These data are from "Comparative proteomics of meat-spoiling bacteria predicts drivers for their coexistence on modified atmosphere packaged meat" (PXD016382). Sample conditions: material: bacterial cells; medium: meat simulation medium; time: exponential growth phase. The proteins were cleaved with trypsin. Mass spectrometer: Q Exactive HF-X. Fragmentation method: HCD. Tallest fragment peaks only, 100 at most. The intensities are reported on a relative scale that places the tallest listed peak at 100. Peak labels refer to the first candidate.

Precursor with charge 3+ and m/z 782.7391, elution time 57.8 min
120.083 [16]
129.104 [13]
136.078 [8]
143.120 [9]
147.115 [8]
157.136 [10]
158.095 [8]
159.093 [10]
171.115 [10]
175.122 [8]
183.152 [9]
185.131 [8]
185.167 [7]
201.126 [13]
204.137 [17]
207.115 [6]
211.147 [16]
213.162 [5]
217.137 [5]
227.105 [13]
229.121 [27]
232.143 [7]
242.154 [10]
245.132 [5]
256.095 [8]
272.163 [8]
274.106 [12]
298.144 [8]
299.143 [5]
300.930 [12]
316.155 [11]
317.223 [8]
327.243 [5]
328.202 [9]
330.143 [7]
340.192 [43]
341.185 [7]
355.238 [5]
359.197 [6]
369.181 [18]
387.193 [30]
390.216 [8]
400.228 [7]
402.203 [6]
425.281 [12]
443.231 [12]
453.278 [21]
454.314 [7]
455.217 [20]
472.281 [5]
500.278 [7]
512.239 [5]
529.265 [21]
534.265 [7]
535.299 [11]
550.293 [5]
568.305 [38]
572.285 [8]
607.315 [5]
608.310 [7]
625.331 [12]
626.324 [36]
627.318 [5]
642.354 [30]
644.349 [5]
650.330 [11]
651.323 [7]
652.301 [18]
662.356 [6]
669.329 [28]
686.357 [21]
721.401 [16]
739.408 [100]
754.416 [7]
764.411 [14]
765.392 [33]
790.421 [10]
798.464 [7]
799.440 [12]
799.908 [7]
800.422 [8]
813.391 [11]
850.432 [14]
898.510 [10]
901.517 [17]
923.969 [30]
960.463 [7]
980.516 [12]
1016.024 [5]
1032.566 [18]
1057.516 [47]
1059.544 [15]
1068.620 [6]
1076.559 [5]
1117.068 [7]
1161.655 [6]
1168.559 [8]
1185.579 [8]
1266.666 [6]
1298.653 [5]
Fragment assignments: y9 (1057.516) | y16++ (923.969) | b4 (387.193) | b2 (229.121) | y9++ (529.265) | b4-H2O (369.181) | y2 (204.137) | Imm-F (120.083) | y19++ (1059.544) | y15++ (850.432) | y1-H2O (129.104) | a2 (201.126) | internal DSA (274.106) | y17++ (980.516) | b3 (316.155) | y7 (813.391) | y5 (535.299) | y6 (650.330) | y3 (317.223) | y1 (147.115) | b3-H2O (298.144) | y10-NH3 (1168.559) | internal SAL (272.163) | internal DSA-H2O (256.095) | Imm-Y (136.078) | y10 (1185.579) | y20++ (1117.068) | y14++ (799.908) | b5 (500.278) | y8 (960.463) | internal TGDK (402.203) | a4 (359.197) | y18++ (1016.024) | a5 (472.281) | y11 (1298.653)
Interpretation: IDSALFTGDKIQPFYDSMIGK - 0.99
PTMs: none; Elemental formula: C107H164N24O33S; Bonds covered: 17 of 20; Observed mass: 2345.195 Da; Residues the ladder does not order: G8-K10, S17-M18